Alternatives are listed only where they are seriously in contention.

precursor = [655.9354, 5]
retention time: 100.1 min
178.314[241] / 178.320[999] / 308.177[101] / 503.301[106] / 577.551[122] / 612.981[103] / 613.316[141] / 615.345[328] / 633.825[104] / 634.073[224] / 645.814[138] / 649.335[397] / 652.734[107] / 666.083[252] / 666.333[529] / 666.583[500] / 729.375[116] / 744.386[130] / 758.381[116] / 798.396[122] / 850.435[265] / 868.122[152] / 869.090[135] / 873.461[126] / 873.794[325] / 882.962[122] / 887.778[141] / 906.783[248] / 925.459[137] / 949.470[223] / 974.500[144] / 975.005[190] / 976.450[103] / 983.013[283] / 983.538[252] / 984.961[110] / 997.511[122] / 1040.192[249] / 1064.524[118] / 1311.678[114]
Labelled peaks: {"615.345": "y5", "308.177": "y5 2+", "744.386": "y6 +E", "1064.524": "z19 2+", "798.396": "z22 3+ +HAG", "925.459": "z26 3+", "887.778": "b25 3+", "503.301": "c4", "850.435": "c17 2+", "612.981": "c18 3+ +H", "1040.192": "c29 3+", "873.461": "y15-H2O 2+", "729.375": "z6+H", "613.316": "c18 3+ isotope"}
Likeliest peptide: ILVC[Carbamidomethyl]GLNPHAGEGGHLGHEEIDIIEPTLER
Conf.: very likely
Modified residues: carbamidomethylation on C4
Chemical formula: C142H227N41O46S
Theoretical neutral mass: 3274.6405 Da
Cleavages seen: 8 of 29

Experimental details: The sample: organism: Homo sapiens; method: Orbitrap Fusion Lumos, trypsin digest, EThcD. Digestion enzyme: trypsin. The peptide ions were fragmented by EThcD.